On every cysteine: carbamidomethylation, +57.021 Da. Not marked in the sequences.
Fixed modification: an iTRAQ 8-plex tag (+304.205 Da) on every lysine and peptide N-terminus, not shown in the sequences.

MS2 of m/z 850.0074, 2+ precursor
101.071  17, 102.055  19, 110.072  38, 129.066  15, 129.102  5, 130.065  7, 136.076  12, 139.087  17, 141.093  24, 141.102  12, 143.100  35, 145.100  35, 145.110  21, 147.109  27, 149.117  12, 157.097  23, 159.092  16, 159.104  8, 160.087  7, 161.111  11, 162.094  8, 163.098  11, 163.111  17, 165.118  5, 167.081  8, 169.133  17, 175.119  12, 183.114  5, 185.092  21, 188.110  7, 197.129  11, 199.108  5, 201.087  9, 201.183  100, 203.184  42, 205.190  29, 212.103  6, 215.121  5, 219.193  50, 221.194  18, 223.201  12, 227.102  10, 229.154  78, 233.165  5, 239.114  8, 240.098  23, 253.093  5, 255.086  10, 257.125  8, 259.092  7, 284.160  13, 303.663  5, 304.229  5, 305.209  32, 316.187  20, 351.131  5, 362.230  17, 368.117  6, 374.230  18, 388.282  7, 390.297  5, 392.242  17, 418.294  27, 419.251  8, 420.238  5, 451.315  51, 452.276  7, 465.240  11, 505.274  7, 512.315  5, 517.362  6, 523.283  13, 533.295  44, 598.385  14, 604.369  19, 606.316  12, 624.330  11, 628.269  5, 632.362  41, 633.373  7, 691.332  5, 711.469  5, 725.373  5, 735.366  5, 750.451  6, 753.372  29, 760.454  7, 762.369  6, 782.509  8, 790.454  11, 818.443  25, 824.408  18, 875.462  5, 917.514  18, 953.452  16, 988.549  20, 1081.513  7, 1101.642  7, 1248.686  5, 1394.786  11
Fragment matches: 451.315 y1, 598.385 y2, 711.469 y3, 782.509 y4, 362.230 b1, 419.251 b2, 533.295 b3, 632.362 b4, 818.443 b5, 917.514 b6, 988.549 b7, 1101.642 b8, 1248.686 b9, 604.369 a4, 159.092 imm. W, 305.209 cleaved tag
Possible identities:
#1 GGNVWVALFK 0.99
Modifications: only the fixed ones
Calculated monoisotopic mass: 1698.0078 Da
Mass error: -4.5 ppm
Share of listed intensity explained: 21%
Protein match: Collagen alpha-1(VIII) chain (COL8A1, P27658)
Protein's organism: Homo sapiens
Observed mass: 1698.000 Da
Residues whose order the peaks leave open: none

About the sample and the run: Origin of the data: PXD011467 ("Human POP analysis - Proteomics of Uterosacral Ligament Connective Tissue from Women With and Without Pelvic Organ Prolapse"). Sample origin: Homo sapiens. Sample conditions: material: uterosacral ligament connective tissue. Enzyme used for proteolysis: trypsin. Acquisition instrument: Q Exactive.